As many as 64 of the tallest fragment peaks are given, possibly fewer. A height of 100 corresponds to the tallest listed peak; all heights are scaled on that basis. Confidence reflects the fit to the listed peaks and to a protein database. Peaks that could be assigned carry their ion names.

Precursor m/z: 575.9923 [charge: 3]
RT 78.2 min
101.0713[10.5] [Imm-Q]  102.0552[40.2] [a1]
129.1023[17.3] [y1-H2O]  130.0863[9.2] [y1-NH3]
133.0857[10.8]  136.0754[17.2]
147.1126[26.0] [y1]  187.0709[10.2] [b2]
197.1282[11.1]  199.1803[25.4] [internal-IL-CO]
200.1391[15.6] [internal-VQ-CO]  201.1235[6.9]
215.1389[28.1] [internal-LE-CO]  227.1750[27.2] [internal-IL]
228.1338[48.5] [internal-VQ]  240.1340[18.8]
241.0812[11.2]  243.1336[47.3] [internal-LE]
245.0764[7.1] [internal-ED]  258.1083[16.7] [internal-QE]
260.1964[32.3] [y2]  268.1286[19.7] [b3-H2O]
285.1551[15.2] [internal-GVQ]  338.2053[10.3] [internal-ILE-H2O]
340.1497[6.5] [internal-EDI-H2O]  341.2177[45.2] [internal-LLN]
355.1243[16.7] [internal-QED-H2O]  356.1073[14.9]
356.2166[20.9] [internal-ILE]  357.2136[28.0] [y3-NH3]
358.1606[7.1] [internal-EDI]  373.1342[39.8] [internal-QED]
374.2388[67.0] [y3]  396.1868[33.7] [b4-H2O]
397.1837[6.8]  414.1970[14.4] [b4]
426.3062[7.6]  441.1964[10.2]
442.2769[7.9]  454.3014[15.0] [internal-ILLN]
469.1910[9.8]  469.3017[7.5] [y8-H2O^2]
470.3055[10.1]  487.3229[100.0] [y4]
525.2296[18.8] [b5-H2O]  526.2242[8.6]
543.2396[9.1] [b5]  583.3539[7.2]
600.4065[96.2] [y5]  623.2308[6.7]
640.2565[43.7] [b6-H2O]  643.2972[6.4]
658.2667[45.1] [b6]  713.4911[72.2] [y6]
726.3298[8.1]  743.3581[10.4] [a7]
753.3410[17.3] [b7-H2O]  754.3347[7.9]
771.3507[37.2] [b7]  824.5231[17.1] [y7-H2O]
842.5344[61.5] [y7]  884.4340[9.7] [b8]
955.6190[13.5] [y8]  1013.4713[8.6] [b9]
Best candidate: EGVQEDILEILLNLK [secure]
Elemental formula: C77H132N18O26; Theoretical neutral mass: 1724.9560 Da; Error: -0.5 ppm; Observed mass: 1724.955 Da; Residues whose order the peaks leave open: E1-G2, V3-Q4

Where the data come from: The peptides result from digestion with trypsin. Fragmentation: HCD; instrument: Q Exactive HF.